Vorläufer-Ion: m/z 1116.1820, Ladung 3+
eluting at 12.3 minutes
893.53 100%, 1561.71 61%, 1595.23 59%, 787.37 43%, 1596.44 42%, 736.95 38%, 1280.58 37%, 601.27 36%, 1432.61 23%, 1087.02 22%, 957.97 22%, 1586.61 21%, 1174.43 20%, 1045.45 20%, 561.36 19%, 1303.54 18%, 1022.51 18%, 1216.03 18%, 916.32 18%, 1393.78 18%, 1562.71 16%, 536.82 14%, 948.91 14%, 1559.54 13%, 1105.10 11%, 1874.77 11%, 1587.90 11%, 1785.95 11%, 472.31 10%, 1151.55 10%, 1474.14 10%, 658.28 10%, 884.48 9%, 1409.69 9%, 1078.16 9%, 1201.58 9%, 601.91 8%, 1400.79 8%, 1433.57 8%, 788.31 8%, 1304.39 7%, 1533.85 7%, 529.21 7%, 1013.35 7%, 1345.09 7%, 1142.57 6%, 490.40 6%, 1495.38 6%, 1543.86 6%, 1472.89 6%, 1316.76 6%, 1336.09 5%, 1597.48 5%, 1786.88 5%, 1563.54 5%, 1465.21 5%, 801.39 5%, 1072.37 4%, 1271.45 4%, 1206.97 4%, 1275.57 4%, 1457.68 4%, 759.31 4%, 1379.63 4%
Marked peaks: 472.31: y3-H2O or y7(2+) | 490.40: y3 | 529.21: b3 | 536.82: y8(2+) | 561.36: y4 | 601.27: y9(2+) | 658.28: b4 | 736.95: y12(2+) | 759.31: a5 | 787.37: y6 or b5 | 801.39: y13(2+) | 884.48: y15-H2O(2+) | 893.53: y15(2+) | 916.32: b6 | 948.91: y16-H2O(2+) | 957.97: y16(2+) | 1022.51: y17(2+) | 1045.45: b7 | 1078.16: y18-H2O(2+) | 1087.02: y18(2+) | 1142.57: y19-H2O(2+) | 1151.55: y19(2+) | 1174.43: b8 | 1201.58: y9 | 1216.03: y20(2+) | 1275.57: a9 | 1280.58: y21(2+) or b20(2+) | 1303.54: b9 | 1304.39: b9 M+1 | 1316.76: y10 | 1336.09: y22-H2O(2+) | 1345.09: y22(2+) | 1393.78: b22(2+) | 1400.79: y23-H2O(2+) | 1409.69: y23(2+) | 1432.61: b10 | 1433.57: b10 M+1 | 1457.68: b24(2+) | 1465.21: y24-H2O(2+) | 1472.89: y12 | 1474.14: y24(2+) | 1561.71: b11 | 1562.71: b11 M+1 | 1785.95: y15 | 1786.88: y15 M+1 | 1874.77: b14
Proposed sequence: [+229.1629]-GLEEEEEEEEEPSEGVDEERPEAGGK[+229.1629] (very high, 99%)
Modifications: a TMT 6/10/11-plex tag on the N-terminus and a TMT 6/10/11-plex tag on K26; Molecular formula: C132[13C]8H218N32[15N]2O60; Precursor error: -0.6 ppm; Share of listed intensity explained: 77%; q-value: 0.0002; Neutral mass: 3345.524 Da; Order not shown by the fragments: G1-L2, P12-S13, G15-V16, E19-E22, G25-K26

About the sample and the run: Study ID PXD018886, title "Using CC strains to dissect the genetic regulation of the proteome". Sample: Mus musculus. Sample details: material: liver; strain: Collaborative Cross inbred strains (mixed); mixed: 10 Collaborative Cross mice of both sexes plus pooled reference channel. Cleavage enzyme: trypsin. Spectra were recorded on Orbitrap Fusion Lumos using CID fragmentation. MS2 resolution: low (0.5 m/z tolerance).